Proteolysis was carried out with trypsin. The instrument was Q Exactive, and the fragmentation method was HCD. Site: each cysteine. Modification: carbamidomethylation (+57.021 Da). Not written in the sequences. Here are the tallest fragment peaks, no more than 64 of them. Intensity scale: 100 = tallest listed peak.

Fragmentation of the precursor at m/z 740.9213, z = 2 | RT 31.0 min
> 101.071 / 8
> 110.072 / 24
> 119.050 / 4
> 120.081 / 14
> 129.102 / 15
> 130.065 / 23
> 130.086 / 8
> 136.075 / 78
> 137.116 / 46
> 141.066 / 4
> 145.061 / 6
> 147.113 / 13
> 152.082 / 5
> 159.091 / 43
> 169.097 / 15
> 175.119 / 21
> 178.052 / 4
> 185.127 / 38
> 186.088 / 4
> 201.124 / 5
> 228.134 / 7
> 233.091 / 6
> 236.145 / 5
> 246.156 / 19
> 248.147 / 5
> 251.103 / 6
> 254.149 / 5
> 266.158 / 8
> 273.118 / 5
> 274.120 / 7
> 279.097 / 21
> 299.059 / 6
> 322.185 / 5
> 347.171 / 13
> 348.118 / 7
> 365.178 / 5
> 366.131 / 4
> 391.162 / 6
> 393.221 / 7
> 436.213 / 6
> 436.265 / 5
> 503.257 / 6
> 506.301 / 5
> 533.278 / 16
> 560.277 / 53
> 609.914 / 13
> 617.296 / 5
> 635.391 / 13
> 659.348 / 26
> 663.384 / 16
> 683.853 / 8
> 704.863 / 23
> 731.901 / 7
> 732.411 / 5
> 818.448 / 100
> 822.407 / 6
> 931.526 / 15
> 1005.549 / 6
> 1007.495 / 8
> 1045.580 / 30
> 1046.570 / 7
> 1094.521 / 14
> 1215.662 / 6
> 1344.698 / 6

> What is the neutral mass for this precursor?
Computed: 1479.828 Da. Method: (m/z − 1.00728) × 2.

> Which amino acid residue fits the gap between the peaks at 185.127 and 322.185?
Subtraction gives 137.058, which matches the residue mass of histidine (H) (137.059).

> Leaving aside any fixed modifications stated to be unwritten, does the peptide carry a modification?
Yes, this peptide has a heavy SILAC label on K1 and a heavy SILAC label on R13.

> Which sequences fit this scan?
* K[+8.0142]EGLNLPSQLAHR[+10.0083]	0.99

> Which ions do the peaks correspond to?
101.071 [Imm-Q], 110.072 [Imm-H], 185.127 [y1], 248.147 [b2-H2O], 266.158 [b2], 322.185 [y2], 393.221 [y3], 436.265 [b4], 506.301 [y4], 533.278 [b5-NH3], 635.391 [a6], 663.384 [b6], 732.411 [precursor-NH3++], 818.448 [y7], 931.526 [y8], 1045.580 [y9], 1215.662 [y11]

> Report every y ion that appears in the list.
y1, y2, y3, y4, y7, y8, y9 and y11.

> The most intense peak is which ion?
The signal at m/z 818.448 is annotated y7: the last 7 residues (PSQLAHR), charge 1+.

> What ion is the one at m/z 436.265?
The ion at m/z 436.265 is b4, corresponding to the first 4 residues (KEGL), charge 1+.

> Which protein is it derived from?
Replication factor C subunit 3 (RFC3, P40938), residues 202 to 214.